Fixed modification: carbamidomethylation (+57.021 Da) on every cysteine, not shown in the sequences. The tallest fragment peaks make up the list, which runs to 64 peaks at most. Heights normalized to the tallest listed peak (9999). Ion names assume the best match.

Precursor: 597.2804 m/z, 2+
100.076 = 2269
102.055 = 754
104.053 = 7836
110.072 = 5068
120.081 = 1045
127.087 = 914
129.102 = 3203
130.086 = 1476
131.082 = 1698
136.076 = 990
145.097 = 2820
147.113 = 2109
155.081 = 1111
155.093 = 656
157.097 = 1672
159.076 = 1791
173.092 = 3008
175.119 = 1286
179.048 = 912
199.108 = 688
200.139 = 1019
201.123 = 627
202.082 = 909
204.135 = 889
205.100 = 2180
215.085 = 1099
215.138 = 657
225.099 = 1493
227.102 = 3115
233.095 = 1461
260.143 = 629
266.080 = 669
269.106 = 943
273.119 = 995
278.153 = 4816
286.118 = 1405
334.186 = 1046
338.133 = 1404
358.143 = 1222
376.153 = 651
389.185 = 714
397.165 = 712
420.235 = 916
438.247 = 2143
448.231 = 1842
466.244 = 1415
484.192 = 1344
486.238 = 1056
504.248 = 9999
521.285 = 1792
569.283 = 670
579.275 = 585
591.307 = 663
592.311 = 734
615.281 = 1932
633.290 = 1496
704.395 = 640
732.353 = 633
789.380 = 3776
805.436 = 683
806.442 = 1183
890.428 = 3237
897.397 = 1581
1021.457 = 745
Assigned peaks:
102.06  imm(E)
104.05  imm(M)
129.10  y1-18
130.09  y1-17
131.08  internal TG-28
145.10  a2
147.11  y1
155.08  b2-18
157.10  internal GV
159.08  internal TG
173.09  b2
199.11  internal EP-28
205.10  internal TM-28
215.09  internal TM-18
227.10  internal EP
233.10  internal TM
260.14  y2-18
278.15  y2
286.12  b3-18
358.14  internal PEM
389.19  y3-18
486.24  y4-18
504.25  y4
615.28  y5-18
633.29  y5
732.35  y6
789.38  y7
890.43  y8
First choice: ATMTGVEPEMK
Reliability: 99%
Runners-up: n/a
Modified residues: none; Chemical formula: C49H84N12O18S2; Theoretical neutral mass: 1192.5468 Da; Precursor mass error: -0.5 ppm; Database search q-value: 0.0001; Source protein: Rab GDP dissociation inhibitor (NCU05288, Q7S909); Protein positions: 282-292; Organism: Neurospora crassa; Neutral mass: 1192.546 Da

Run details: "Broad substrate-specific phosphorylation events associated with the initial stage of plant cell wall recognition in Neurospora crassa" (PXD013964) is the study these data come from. The sample was sourced from Neurospora crassa. Proteins were subjected to digestion with trypsin. Acquired on Q Exactive.